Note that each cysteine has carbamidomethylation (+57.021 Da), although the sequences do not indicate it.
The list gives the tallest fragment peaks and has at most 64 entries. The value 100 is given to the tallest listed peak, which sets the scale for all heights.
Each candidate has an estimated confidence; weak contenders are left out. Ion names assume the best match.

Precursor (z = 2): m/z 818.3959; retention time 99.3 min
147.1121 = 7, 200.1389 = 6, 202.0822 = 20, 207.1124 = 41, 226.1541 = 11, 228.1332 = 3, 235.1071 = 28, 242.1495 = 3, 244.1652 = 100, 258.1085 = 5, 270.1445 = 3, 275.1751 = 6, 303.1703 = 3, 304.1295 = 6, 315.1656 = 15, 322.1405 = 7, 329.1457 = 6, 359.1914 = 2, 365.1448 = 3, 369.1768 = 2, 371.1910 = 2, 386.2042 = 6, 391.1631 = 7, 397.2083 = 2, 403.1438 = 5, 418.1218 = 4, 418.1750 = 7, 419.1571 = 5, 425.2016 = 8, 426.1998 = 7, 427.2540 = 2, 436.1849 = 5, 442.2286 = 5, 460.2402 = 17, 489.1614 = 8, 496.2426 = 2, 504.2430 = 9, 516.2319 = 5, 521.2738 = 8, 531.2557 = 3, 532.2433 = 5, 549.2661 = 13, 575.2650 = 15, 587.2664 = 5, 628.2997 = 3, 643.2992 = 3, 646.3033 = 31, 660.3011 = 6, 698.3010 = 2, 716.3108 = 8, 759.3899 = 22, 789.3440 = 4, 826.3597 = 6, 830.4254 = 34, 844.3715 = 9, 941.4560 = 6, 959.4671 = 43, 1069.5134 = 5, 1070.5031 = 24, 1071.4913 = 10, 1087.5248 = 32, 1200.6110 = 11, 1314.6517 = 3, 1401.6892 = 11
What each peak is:
y1	147.1121
y2	244.1652
y3	359.1914
y4	460.2402
y5	575.2650
y6	646.3033
y7	759.3899
y8	830.4254
y9	959.4671
y10	1087.5248
y11	1200.6110
y12	1314.6517
y13	1401.6892
b2	235.1071
b3	322.1405
b4	436.1849
b5	549.2661
y2-H2O	226.1541
y4-H2O	442.2286
y6-H2O	628.2997
y7-H2O²⁺	371.1910
y9-H2O	941.4560
y10-H2O	1069.5134
y10-NH3	1070.5031
b3-H2O	304.1295
b4-H2O	418.1750
b4-NH3	419.1571
b5-H2O	531.2557
b5-NH3	532.2433
b6-NH3	660.3011
b7-NH3	789.3440
a2	207.1124
a5	521.2738
int NL-CO	200.1389
int SN	202.0822
int NL	228.1332
int LQ	242.1495
int QE	258.1085
int SNL	315.1656
int QEA	329.1457
int YSN	365.1448
int ADTD	403.1438
Interpretation: AYSNLQEALADTDPK
Posterior probability: 0.99
Formula: C70H110N18O27 | Calculated mass: 1634.7788 Da | Mass error: -0.9 ppm | Bonds covered: 13 of 14 | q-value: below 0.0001 | Species: Bdellovibrio bacteriovorus | Precursor neutral mass: 1634.777 Da | Residues the ladder does not order: A1-Y2

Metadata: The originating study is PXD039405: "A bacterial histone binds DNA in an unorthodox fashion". Sample conditions: organism: Bdellovibrio bacteriovorus; material: cells; extract: whole cell extract; method: Q Exactive, HCD, 120 min gradient. The digestion used trypsin. Ions fragmented via HCD.